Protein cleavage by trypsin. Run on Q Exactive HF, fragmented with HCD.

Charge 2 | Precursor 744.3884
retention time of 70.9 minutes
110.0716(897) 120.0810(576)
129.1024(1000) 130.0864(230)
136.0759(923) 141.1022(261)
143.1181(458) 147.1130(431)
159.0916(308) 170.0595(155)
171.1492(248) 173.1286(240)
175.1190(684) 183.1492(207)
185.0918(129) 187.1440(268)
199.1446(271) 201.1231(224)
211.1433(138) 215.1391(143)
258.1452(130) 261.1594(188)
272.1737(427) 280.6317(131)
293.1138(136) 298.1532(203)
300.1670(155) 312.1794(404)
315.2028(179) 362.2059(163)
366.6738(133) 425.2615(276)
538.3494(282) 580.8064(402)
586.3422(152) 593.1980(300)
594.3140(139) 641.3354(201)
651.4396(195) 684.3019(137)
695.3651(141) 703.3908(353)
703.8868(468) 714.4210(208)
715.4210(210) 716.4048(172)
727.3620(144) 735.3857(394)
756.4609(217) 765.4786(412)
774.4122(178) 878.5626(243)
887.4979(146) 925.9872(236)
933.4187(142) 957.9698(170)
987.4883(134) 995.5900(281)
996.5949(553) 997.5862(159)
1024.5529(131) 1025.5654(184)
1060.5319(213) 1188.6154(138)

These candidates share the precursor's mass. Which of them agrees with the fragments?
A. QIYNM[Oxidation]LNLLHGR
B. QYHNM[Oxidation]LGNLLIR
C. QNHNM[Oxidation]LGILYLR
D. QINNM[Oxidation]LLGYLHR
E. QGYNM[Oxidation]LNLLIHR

E fits best.

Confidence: high, 90%
Marked peaks:
175.1190  y1
312.1794  y2
425.2615  y3
538.3494  y4
651.4396  y5
765.4786  y6
878.5626  y7
933.4187  b8-NH3
735.3857  prec-H2O++
110.0716  imm H
136.0759  imm Y